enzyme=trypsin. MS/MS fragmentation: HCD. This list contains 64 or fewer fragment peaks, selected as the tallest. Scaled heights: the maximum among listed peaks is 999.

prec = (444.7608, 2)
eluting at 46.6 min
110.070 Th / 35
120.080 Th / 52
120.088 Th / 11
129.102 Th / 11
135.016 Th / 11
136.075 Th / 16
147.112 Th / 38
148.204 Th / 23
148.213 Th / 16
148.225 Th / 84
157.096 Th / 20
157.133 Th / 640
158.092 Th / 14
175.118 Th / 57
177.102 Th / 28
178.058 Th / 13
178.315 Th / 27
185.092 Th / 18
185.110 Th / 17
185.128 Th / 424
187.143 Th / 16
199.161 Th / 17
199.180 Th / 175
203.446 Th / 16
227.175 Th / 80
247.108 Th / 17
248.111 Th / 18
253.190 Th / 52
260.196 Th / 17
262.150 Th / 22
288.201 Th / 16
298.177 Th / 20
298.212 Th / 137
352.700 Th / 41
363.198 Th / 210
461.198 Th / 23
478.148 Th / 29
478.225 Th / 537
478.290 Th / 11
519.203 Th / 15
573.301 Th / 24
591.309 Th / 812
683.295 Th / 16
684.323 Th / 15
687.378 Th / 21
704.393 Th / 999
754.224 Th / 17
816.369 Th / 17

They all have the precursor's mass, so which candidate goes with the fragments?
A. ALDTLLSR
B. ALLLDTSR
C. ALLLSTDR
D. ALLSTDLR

Option B: ALLLDTSR.

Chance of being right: 0.99
Fragment matches: a2 157.133, y1-17 158.092, y1 175.118, b2 185.128, int LL-28 199.180, int LL 227.175, y2 262.150, b3 298.212, y6^2 352.700, y3 363.198, y4-17 461.198, y4 478.225, y5-18 573.301, y5 591.309, y6 704.393